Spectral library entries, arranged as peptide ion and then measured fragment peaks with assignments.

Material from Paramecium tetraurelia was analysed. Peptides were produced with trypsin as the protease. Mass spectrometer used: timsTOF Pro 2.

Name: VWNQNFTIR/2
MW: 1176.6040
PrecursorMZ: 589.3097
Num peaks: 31
127.086 19
129.102 3
130.064 3
130.086 3
132.080 3
136.075 8
147.112 2
159.091 10 imm(W)
170.059 2
173.091 2
175.118 6 y_1
187.086 10
258.160 16 a_2
279.133 10
286.153 13 b_2
301.185 11
389.249 3 y_3
402.942 2
536.315 5 y_4
564.056 2
603.285 3
630.348 3
650.357 11 y_5
726.315 3
733.889 3
778.419 18 y_6
817.440 2
875.436 12 y_7-NH3
892.458 100 y_7
945.715 4
1078.539 6 y_8
Certainty: 99%

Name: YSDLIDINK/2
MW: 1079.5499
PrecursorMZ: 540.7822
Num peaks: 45
84.081 5 imm(K-NH3)
86.097 20 imm(L/I)
91.055 3
119.049 3
120.081 3
129.102 11 y_1-H2O
130.086 1 y_1-NH3
136.076 100 imm(Y)
147.113 3 y_1
175.086 1
175.118 1
178.086 9
201.123 7 int(DL-CO)
223.086 1
223.107 27 a_2
226.118 3
228.134 1 int(IN)
229.118 7 int(DL)
233.092 2 b_2-H2O
243.144 1 y_2-H2O
244.129 3 y_2-NH3
251.103 9 b_2
261.155 17 y_2
316.150 5 int(SDL)
342.202 6 int(DLI)
344.929 3
348.119 7 b_3-H2O
366.129 13 b_3
374.238 10 y_3
451.218 3 a_4
457.228 7 int(DLID)
479.214 2 b_4
489.266 17 y_4
531.292 1
544.262 6
570.310 2
602.351 19 y_5
694.346 1
715.433 10 y_6
716.446 1
751.360 1
779.642 1
830.458 21 y_7
899.483 2 y_8-H2O
917.491 26 y_8
Certainty: 99%